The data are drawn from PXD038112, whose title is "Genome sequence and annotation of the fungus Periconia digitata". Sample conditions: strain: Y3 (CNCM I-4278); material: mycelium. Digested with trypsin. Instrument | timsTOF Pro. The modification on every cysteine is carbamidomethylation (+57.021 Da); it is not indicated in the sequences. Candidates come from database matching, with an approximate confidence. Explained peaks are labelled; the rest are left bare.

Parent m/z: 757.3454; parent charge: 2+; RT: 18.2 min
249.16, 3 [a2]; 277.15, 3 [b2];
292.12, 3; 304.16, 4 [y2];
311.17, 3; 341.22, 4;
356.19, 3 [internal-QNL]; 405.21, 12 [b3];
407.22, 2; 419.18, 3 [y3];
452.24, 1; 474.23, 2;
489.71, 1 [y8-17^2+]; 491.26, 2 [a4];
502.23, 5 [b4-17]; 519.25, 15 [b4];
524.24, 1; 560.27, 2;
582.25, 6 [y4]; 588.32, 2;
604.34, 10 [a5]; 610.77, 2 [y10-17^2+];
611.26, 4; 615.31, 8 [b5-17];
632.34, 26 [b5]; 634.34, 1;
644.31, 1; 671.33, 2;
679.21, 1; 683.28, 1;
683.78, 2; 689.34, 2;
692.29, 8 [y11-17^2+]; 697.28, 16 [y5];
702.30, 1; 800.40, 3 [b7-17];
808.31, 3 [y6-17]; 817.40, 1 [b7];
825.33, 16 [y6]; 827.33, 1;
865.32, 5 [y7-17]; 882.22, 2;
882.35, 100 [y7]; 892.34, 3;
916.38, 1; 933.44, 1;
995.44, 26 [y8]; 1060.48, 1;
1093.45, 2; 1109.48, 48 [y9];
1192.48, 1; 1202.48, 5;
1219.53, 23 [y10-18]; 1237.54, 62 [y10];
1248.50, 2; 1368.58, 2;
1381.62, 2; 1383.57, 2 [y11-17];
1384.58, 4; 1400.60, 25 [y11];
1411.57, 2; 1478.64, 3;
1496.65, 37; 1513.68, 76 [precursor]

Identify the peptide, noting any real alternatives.
* IYQNLGQDYDER [0.99]

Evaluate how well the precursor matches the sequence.
The expected m/z is 757.3495, making the error -5.4 ppm.

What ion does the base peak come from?
m/z 882.35: y7, the last 7 residues (GQDYDER), charge 1+.

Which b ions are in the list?
b2, b3, b4, b5 and b7.

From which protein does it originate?
Prohibitin (PDIGIT_LOCUS14069, A0A9W4UQ39), residues 104 to 115.